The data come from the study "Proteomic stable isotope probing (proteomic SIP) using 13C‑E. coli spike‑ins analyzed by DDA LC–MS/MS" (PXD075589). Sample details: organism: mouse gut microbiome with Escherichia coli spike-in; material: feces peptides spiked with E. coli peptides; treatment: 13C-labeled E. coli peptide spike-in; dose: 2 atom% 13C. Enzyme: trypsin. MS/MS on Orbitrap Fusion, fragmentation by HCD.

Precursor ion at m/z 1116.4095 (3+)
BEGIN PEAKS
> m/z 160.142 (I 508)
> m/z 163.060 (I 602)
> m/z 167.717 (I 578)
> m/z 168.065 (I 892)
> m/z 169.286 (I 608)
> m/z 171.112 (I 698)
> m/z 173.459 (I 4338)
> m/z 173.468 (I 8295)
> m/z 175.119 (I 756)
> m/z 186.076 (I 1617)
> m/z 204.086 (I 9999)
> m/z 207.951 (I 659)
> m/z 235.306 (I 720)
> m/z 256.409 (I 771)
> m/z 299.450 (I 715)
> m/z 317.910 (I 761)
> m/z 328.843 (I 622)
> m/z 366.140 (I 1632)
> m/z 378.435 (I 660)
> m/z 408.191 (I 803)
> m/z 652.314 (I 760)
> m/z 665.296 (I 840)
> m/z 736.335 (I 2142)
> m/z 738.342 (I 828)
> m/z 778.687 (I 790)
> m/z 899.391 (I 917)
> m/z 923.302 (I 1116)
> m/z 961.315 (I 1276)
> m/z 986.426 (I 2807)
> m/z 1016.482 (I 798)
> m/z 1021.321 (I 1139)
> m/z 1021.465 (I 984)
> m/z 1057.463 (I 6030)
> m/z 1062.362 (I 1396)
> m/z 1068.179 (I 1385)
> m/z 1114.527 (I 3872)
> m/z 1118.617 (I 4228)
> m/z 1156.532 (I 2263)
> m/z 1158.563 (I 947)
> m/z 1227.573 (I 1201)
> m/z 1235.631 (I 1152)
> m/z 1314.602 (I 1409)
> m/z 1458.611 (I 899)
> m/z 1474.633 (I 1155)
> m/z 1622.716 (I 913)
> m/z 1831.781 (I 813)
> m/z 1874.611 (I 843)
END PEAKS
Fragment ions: 1057.46: y9, 986.43: y8, 1156.53: y10, 736.34: y6, 1314.60: y12, 1062.36: b9, 961.32: b8, 1227.57: y11, 1474.63: y13, 899.39: y7, 665.30: y5, 408.19: y3
Putative peptide: VHDSC(cam)SC(cam)DTGGDC(cam)DC(cam)FC(cam)SAVASYAQEC(cam)TK
Estimated confidence: probable
Modified residues: carbamidomethylation on C5, carbamidomethylation on C7, carbamidomethylation on C13, carbamidomethylation on C15, carbamidomethylation on C17 and carbamidomethylation on C27
Error: +0.9 ppm
Matched intensity: 28%
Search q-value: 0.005